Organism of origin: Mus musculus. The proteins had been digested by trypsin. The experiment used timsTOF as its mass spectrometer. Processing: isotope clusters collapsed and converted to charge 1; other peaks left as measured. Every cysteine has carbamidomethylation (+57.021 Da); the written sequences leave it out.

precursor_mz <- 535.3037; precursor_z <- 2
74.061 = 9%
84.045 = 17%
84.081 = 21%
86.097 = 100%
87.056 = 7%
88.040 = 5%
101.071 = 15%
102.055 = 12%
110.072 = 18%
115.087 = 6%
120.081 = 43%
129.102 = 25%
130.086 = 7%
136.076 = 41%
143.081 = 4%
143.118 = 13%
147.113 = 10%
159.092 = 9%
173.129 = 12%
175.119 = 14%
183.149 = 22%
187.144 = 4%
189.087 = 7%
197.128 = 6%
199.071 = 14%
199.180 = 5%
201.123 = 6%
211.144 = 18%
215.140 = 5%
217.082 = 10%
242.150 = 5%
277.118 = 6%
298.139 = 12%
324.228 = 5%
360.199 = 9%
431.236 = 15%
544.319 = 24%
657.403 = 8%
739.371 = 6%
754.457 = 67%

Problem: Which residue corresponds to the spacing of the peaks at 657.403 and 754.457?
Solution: Observed difference: 97.054. Matching residue: proline (P). Residue mass: 97.053.

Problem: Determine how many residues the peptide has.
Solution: A total of 11 residues.

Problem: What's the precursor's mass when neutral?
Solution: M = (m/z − 1.00728) × 2 = 1068.593 Da.

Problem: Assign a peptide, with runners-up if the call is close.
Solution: DTVPLLAGGAR
Chance of being right: 99%

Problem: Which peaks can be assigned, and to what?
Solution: y1 (175.119), y4 (360.199), y5 (431.236), y6 (544.319), y7 (657.403), y8 (754.457), b2 (217.082), b2-H2O (199.071), b3-H2O (298.139), a1 (88.040), a2 (189.087), internal-TV-CO (173.129), internal-PL-CO (183.149), internal-VP (197.128), internal-TV (201.123), internal-PL (211.144), internal-LAG (242.150), internal-PLL (324.228), immonium T (74.061), immonium L/I (86.097)

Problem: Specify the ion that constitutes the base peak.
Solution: Identity of m/z 86.097: immonium L/I - the immonium ion of leucine or isoleucine.